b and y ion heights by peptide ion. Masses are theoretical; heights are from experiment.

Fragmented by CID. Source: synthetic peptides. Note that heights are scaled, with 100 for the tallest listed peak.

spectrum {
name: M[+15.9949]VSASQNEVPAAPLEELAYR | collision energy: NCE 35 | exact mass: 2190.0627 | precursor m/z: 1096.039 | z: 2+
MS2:
334.143, 1 b3+
338.182, 1 y2+
405.180, 1 b4+
409.219, 1 y3+
492.212, 1 b5+
522.303, 1 y4+
566.803, 1 y10++
620.271, 1 b6+
651.346, 1 y5+
729.385, 1 y13++
734.314, 1 b7+
780.389, 1 y6+
786.407, 1 y14++
850.436, 1 y15++
863.356, 4 b8+
893.473, 1 y7+
893.952, 1 y16++
929.471, 1 y17++
962.425, 25 b9+
972.987, 1 y18++
990.525, 23 y8+
1022.521, 1 y19++
1059.478, 1 b10+
1061.563, 7 y9+
1130.515, 2 b11+
1132.600, 1 y10+
1201.552, 11 b12+
1229.652, 100 y11+
1298.604, 1 b13+
1328.721, 10 y12+
1411.689, 1 b14+
1457.763, 2 y13+
1540.731, 1 b15+
1571.806, 3 y14+
1669.774, 1 b16+
1699.865, 1 y15+
1782.858, 2 b17+
1786.897, 2 y16+
1853.895, 1 b18+
1857.934, 1 y17+
1944.966, 1 y18+
}

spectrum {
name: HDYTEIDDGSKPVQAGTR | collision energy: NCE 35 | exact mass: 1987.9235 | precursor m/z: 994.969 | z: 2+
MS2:
333.188, 2 y3+
404.225, 11 y4+
416.156, 9 b3+
472.270, 3 y9++
500.780, 4 y10++
517.204, 16 b4+
532.284, 8 y5+
558.294, 2 y11++
567.223, 3 b10++
615.807, 2 y12++
631.270, 13 b11++
631.352, 13 y6+
646.247, 23 b5+
672.349, 4 y13++
728.405, 100 y7+
729.331, 31 b13++
759.331, 45 b6+
787.394, 7 y15++
793.360, 10 b14++
856.500, 32 y8+
857.389, 15 b16++
868.926, 56 y16++
874.358, 52 b7+
926.440, 19 y17++
943.532, 25 y9+
989.385, 1 b8+
1000.553, 57 y10+
1046.406, 10 b9+
1115.580, 69 y11+
1133.438, 14 b10+
1230.607, 51 y12+
1261.533, 32 b11+
1343.691, 33 y13+
1358.586, 5 b12+
1457.654, 5 b13+
1472.734, 9 y14+
1573.782, 3 y15+
1585.713, 3 b14+
1713.771, 2 b16+
1736.845, 10 y16+
1814.819, 3 b17+
}

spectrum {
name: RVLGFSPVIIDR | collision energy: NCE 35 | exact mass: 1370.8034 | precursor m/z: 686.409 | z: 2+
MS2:
256.177, 2 b2+
290.146, 2 y2+
356.721, 2 y6++
369.261, 2 b3+
379.221, 2 b7++
400.237, 1 y7++
403.230, 3 y3+
426.282, 2 b4+
428.756, 2 b8++
485.298, 1 b9++
502.282, 1 y9++
516.314, 3 y4+
541.840, 1 b10++
573.351, 5 b5+
599.353, 1 b11++
608.358, 2 y11++
615.382, 2 y5+
660.383, 11 b6+
712.435, 10 y6+
757.436, 1 b7+
799.467, 9 y7+
856.504, 25 b8+
946.536, 4 y8+
969.588, 30 b9+
1003.557, 14 y9+
1082.672, 11 b10+
1116.641, 19 y10+
1197.699, 100 b11+
1215.710, 24 y11+
}

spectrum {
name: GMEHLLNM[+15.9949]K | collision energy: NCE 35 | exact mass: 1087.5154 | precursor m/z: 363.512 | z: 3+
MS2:
147.113, 4 y1+
189.069, 8 b2+
228.089, 1 b4++
261.141, 1 y4++
284.631, 1 b5++
294.148, 1 y2+
317.683, 2 y5++
318.112, 1 b3+
341.173, 4 b6++
386.213, 2 y6++
398.195, 1 b7++
408.191, 4 y3+
450.734, 100 y7++
455.171, 1 b4+
471.712, 3 b8++
516.254, 8 y8++
521.275, 1 y4+
568.255, 1 b5+
634.359, 1 y5+
681.339, 1 b6+
771.418, 1 y6+
795.382, 1 b7+
}

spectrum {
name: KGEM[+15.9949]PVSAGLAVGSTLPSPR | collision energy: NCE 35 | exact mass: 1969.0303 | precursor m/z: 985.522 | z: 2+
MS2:
315.166, 2 b3+
359.204, 1 y3+
456.257, 42 y4+
462.202, 6 b4+
493.752, 2 b10++
529.271, 2 b11++
549.319, 3 y11++
559.254, 3 b5+
569.341, 18 y5+
578.805, 2 b12++
607.316, 1 b13++
613.349, 2 y13++
656.865, 3 y14++
658.323, 13 b6+
670.388, 13 y6+
701.356, 2 b15++
706.399, 5 y15++
745.355, 9 b7+
754.925, 16 y16++
757.420, 16 y7+
806.424, 2 b17++
814.442, 85 y8+
816.392, 16 b8+
828.443, 9 y17++
873.413, 4 b9+
892.964, 9 y18++
898.467, 2 b19++
913.510, 49 y9+
921.475, 29 y19++
984.547, 1 y10+
1057.535, 10 b11+
1097.631, 16 y11+
1154.653, 81 y12+
1156.603, 21 b12+
1213.625, 5 b13+
1225.690, 43 y13+
1300.657, 3 b14+
1312.722, 73 y14+
1401.704, 6 b15+
1411.790, 6 y15+
1508.843, 100 y16+
1514.788, 17 b16+
1611.841, 2 b17+
1655.879, 5 y17+
1698.873, 4 b18+
1795.926, 1 b19+
1841.943, 2 y19+
}

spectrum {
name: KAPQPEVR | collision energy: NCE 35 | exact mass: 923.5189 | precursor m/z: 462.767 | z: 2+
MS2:
175.119, 4 y1+
200.139, 7 b2+
261.655, 8 b5++
274.187, 36 y2+
297.192, 1 b3+
363.201, 100 y6++
398.719, 38 y7++
403.230, 7 y3+
425.251, 3 b4+
500.283, 35 y4+
522.303, 3 b5+
628.341, 2 y5+
651.346, 35 b6+
725.394, 57 y6+
750.414, 1 b7+
796.431, 26 y7+
}

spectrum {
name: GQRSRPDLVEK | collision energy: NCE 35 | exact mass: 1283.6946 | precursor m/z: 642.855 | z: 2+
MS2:
186.087, 1 b2+
276.155, 4 y2+
293.164, 1 b5++
302.171, 1 y5++
341.691, 1 b6++
342.188, 4 b3+
350.697, 2 y6++
375.224, 2 y3+
399.204, 63 b7++
429.220, 2 b4+
455.746, 14 b8++
488.308, 42 y4+
505.281, 18 b9++
550.315, 5 y9++
569.802, 100 b10++
585.322, 16 b5+
603.335, 4 y5+
614.344, 4 y10++
682.374, 2 b6+
700.388, 17 y6+
797.401, 34 b7+
856.489, 2 y7+
910.485, 1 b8+
943.521, 6 y8+
1009.554, 1 b9+
1099.622, 1 y9+
1138.596, 2 b10+
}

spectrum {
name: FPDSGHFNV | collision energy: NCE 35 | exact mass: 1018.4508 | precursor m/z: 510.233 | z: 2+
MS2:
232.129, 8 y2+
245.128, 10 b2+
287.143, 1 y5++
321.138, 1 b6++
360.155, 8 b3+
379.198, 9 y3+
388.172, 2 y7++
436.698, 88 y8++
447.187, 3 b4+
451.693, 100 b8++
504.209, 1 b5+
516.257, 1 y4+
573.278, 4 y5+
641.268, 17 b6+
660.310, 10 y6+
775.337, 31 y7+
788.336, 17 b7+
872.390, 12 y8+
902.379, 3 b8+
}

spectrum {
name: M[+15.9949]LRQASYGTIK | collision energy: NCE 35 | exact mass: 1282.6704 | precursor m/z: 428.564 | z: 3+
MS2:
147.113, 8 y1+
181.126, 1 y3++
209.118, 3 b3++
209.637, 3 y4++
260.197, 3 y2+
261.127, 5 b2+
273.147, 27 b4++
291.168, 20 y5++
308.665, 54 b5++
334.684, 37 y6++
352.181, 71 b6++
361.245, 9 y3+
370.203, 11 y7++
417.228, 89 b3+
418.266, 66 y4+
433.713, 1 b7++
434.232, 2 y8++
462.224, 5 b8++
512.283, 61 y9++
512.748, 61 b9++
545.286, 19 b4+
568.825, 30 y10++
569.290, 30 b10++
581.329, 100 y5+
616.324, 22 b5+
668.361, 64 y6+
703.356, 13 b6+
739.398, 11 y7+
866.419, 1 b7+
867.457, 1 y8+
1024.488, 1 b9+
}

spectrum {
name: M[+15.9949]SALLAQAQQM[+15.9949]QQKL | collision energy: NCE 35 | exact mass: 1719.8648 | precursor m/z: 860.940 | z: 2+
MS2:
235.075, 1 b2+
260.197, 8 y2+
306.112, 13 b3+
388.255, 6 y3+
419.196, 14 b4+
460.237, 1 y7++
516.314, 12 y4+
532.280, 28 b5+
595.303, 1 y10++
603.317, 26 b6+
651.845, 2 y11++
663.349, 39 y5+
708.387, 5 y12++
731.376, 51 b7+
743.906, 7 y13++
787.422, 4 y14++
791.408, 37 y6+
795.392, 19 b14++
802.413, 34 b8+
919.467, 45 y7+
930.471, 31 b9+
990.504, 74 y8+
1058.530, 42 b10+
1118.562, 63 y9+
1189.599, 100 y10+
1205.565, 24 b11+
1302.683, 36 y11+
1333.624, 19 b12+
1415.767, 11 y12+
1461.682, 38 b13+
1486.805, 2 y13+
1573.837, 1 y14+
}